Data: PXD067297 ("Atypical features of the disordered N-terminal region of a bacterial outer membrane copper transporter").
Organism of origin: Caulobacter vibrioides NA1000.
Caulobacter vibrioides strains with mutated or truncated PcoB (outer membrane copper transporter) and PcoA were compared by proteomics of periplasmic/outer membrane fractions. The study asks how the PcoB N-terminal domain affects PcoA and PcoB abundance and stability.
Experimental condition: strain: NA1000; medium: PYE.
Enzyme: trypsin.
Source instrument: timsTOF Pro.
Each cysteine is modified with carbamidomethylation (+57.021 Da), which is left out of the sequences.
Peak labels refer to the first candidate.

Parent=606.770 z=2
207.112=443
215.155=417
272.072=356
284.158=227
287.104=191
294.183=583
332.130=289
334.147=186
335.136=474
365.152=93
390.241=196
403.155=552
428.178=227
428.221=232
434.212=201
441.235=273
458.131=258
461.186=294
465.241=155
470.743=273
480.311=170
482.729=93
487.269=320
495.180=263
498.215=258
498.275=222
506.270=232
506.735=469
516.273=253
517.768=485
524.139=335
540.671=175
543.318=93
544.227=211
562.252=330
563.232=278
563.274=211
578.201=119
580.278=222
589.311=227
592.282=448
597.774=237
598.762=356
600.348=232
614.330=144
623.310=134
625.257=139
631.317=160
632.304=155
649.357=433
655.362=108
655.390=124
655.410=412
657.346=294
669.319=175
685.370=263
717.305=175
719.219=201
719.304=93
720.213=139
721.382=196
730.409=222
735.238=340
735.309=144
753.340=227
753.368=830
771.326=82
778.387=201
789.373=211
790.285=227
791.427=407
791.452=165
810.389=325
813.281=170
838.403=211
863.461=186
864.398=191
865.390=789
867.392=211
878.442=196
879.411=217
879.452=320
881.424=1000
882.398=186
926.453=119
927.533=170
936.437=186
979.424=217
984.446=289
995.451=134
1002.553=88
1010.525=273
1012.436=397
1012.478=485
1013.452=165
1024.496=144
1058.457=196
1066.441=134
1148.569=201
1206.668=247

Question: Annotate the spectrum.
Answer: y2 +FK (294.18), y6 (753.37), y7 +Q (881.42), y8 +M (1012.48), y8^2 (506.74), b3 +AEM (332.13), b9 (1066.44), y3-17 (390.24), y7-17 (864.40), y8-17 (995.45), y9-18^2 (562.25), precursor-18^2 (597.77)

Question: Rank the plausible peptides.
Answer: AEMQCDALFK
Estimated probability: 0.99
Not ruled out: nothing close